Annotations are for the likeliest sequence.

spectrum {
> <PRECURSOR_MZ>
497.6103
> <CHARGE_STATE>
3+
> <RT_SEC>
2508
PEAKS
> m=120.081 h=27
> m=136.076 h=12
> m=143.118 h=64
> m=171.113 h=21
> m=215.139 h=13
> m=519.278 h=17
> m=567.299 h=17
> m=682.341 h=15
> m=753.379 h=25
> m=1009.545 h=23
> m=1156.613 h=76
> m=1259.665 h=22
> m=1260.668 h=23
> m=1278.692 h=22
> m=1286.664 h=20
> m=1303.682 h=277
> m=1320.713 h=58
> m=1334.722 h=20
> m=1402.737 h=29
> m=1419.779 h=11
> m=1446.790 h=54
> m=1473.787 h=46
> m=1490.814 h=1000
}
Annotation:
mz,ion
120.081,Imm-F
143.118,a2+
171.113,b2+
567.299,y5+
1009.545,y8-NH3+
1156.613,y9-NH3+
1303.682,y10-NH3+
1320.713,y10+
1402.737,y11-NH3+
1419.779,y11+
1490.814,parent+
Candidate: AVFFFRRHGTPR
ID confidence: strong
Mods: none
Chemical formula: C70H103N23O14
Calculated mass: 1489.8055 Da
Matched intensity: 85%
Bond coverage: 3 of 11
From protein: Matrix metalloproteinase-14 (MMP14, P50281)
Organism: Homo sapiens
Residues whose order the peaks leave open: F3-R7, H8-R12

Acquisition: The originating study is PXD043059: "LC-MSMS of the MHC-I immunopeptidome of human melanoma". Species: Homo sapiens. Sample details: extract: MHC class I immunoprecipitated peptides. Proteolytic digestion was not part of the sample preparation. MS used: orbitrap.